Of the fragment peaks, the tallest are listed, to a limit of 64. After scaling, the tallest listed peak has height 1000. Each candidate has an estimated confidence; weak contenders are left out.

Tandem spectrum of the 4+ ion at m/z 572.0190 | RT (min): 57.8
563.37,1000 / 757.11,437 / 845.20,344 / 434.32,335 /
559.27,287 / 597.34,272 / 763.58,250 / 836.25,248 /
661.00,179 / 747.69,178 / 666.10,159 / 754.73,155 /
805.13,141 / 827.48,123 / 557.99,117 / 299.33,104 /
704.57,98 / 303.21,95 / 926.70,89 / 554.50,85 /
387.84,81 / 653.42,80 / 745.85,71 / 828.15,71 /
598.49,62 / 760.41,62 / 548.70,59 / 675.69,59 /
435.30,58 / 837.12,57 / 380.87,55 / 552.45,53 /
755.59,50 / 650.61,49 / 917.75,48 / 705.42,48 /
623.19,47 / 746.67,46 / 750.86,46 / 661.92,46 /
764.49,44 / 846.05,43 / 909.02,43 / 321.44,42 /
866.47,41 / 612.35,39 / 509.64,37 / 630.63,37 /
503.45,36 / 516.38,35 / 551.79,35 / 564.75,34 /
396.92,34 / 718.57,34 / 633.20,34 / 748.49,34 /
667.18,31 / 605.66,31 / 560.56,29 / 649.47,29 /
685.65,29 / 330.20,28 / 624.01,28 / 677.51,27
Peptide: QKDFGTDYAKLEEYYMQR
Estimated probability: 0.99
Alternatives: -
Elemental formula: C102H149N25O33S
Error: -0.1 ppm
Matched intensity: 38%
Bond coverage: 8 of 17
Precursor neutral mass: 2284.047 Da
Peak labels:
m/z 299.33: y4++
m/z 303.21: y2+
m/z 434.32: y3+
m/z 435.30: y3+ iso1
m/z 559.27: b5-NH3+
m/z 597.34: y4+
m/z 598.49: y4+ iso1
m/z 666.10: y10++
m/z 677.51: b6+
m/z 704.57: b17+++
m/z 747.69: y11++
m/z 760.41: y5+
m/z 763.58: b13++
m/z 805.13: y12++
m/z 845.20: b14++
m/z 926.70: b15++

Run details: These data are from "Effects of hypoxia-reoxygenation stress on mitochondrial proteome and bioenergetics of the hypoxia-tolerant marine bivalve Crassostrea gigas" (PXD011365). The sample comes from Magallana gigas. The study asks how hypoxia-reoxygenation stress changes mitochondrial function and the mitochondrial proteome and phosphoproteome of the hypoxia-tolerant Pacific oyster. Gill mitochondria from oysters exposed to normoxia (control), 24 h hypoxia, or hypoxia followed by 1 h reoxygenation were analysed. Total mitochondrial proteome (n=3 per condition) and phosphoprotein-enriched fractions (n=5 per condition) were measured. Recorded for this sample: material: gill mitochondria. Digestion was done with trypsin. Fragmentation type: CID. The fragment scans are low resolution (about ±0.5 m/z).